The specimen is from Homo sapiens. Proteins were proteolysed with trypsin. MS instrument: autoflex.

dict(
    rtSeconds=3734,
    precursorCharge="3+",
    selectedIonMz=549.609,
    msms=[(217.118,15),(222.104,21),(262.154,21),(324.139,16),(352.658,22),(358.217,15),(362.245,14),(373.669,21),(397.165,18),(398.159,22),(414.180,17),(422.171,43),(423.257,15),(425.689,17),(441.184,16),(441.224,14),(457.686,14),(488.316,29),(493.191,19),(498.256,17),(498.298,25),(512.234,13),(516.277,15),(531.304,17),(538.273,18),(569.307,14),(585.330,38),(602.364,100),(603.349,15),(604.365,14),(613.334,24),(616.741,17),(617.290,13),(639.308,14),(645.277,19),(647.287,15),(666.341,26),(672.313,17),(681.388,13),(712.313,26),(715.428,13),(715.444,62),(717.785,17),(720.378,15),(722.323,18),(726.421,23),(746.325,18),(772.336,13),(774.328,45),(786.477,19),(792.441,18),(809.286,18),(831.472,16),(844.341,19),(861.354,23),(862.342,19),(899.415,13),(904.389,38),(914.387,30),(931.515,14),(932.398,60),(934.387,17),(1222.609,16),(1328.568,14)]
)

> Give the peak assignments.
262.154 y(2) +SR, 488.316 y(4) +LL, 602.364 y(5) +N, 715.444 y(6) +L, 786.477 y(7) +A, 441.184 b(4), 645.277 b(6) +GF, 774.328 b(7) +E, 861.354 b(8) +S, 932.398 b(9) +A, 585.330 y(5)-NH3, 422.171 b(8)-H2O 2+, 914.387 b(9)-H2O, 457.686 b(9)-H2O 2+, 746.325 a(7)

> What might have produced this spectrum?
- MAHTGFESALNLLSR, 99%

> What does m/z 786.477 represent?
The ion y(7) accounts for m/z 786.477: the last 7 residues (ALNLLSR), charge 1+.